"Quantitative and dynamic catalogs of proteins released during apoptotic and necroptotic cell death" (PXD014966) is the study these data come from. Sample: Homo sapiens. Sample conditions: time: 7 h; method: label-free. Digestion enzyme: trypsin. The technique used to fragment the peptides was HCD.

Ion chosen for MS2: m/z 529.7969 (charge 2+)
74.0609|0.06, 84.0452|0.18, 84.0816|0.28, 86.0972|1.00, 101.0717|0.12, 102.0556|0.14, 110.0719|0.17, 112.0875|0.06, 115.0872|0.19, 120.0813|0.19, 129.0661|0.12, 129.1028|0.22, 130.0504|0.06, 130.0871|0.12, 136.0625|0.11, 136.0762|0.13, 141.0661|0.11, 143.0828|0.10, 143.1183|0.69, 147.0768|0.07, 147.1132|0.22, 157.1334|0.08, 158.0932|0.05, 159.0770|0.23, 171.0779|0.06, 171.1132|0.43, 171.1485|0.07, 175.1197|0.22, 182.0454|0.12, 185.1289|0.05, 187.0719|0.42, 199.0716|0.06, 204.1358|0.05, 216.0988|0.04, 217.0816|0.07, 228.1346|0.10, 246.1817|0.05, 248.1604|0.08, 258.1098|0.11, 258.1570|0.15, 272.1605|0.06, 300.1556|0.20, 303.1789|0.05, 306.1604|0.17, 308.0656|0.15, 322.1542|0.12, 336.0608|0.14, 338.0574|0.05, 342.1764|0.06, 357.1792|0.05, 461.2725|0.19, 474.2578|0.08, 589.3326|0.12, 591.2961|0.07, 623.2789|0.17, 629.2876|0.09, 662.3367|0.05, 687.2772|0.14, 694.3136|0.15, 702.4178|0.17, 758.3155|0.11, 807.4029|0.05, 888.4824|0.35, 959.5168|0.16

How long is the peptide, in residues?
Residue count: 10.

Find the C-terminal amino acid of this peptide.
Lysine, K.

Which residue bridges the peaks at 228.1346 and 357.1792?
Delta = 129.0446; match: glutamate (E) (residue mass 129.0426).

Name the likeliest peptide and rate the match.
VAGELQSQVK, probability 99%

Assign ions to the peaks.
ion	m/z
imm E-H2O	84.0452
imm K-NH3	84.0816
imm L/I	86.0972
imm Q	101.0717
imm E	102.0556
y1-H2O	129.1028
y1-NH3	130.0871
a2	143.1183
y1	147.1132
b2	171.1132
b3	228.1346
y2	246.1817
internal AGE	258.1098
internal GEL	300.1556
b4	357.1792
y4	461.2725
y5	589.3326
y6	702.4178
y8	888.4824
y9	959.5168

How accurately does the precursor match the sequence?
That is an error of +2.3 ppm, since the calculated m/z is 529.7957.

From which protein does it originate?
Golgin subfamily A member 8N (GOLGA8N, F8WBI6), residues 318 to 327 (shared; other genes: 3).